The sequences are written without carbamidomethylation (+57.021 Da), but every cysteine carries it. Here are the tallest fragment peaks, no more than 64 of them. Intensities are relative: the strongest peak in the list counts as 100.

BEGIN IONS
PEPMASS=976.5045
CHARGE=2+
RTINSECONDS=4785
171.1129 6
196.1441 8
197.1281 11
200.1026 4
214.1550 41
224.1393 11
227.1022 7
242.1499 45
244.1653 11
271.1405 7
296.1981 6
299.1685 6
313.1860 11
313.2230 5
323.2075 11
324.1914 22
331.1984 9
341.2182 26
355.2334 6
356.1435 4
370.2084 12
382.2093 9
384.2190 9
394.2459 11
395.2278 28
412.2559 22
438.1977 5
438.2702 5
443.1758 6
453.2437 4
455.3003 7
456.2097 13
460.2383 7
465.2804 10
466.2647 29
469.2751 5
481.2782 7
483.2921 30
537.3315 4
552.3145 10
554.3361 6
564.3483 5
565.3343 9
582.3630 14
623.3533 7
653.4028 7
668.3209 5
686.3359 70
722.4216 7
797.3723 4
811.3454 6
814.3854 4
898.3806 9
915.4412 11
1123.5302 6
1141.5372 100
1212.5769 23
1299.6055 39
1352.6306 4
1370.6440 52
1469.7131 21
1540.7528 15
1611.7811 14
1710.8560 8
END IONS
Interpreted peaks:
244.1653 y2
331.1984 y3
460.2383 y4
686.3359 y6
915.4412 y8
1141.5372 y10
1212.5769 y11
1299.6055 y12
1370.6440 y13
1469.7131 y14
1540.7528 y15
1611.7811 y16
1710.8560 y17
242.1499 b2
341.2182 b3
412.2559 b4
483.2921 b5
582.3630 b6
653.4028 b7
313.1860 y3-H2O
668.3209 y6-H2O
797.3723 y7-NH3
1123.5302 y10-H2O
1352.6306 y13-H2O
224.1393 b2-H2O
323.2075 b3-H2O
324.1914 b3-NH3
394.2459 b4-H2O
395.2278 b4-NH3
465.2804 b5-H2O
466.2647 b5-NH3
564.3483 b6-H2O
565.3343 b6-NH3
722.4216 b8-H2O
214.1550 a2
313.2230 a3
455.3003 a5
171.1129 int(VA)
227.1022 int(PE)
355.2334 int(IVAA)
356.1435 int(PEE)
443.1758 int(PEES)
456.2097 int(PETQ)
Likeliest peptide: QIVAAVASAPETQPEESPK [0.99]
Elemental formula: C84H138N22O31
Calculated monoisotopic mass: 1950.9898 Da
Bonds covered: 13 of 18
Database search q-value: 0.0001
Organism: Caenorhabditis elegans
Observed mass: 1950.994 Da

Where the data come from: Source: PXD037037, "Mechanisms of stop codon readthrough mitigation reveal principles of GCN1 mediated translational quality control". Organisms in this study: Caenorhabditis elegans and Homo sapiens. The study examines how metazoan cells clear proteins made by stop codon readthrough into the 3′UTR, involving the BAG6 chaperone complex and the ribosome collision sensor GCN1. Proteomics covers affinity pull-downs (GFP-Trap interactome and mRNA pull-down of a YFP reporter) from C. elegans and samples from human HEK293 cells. The enzyme used for digestion was trypsin. Data were collected with HCD fragmentation on Q Exactive HF.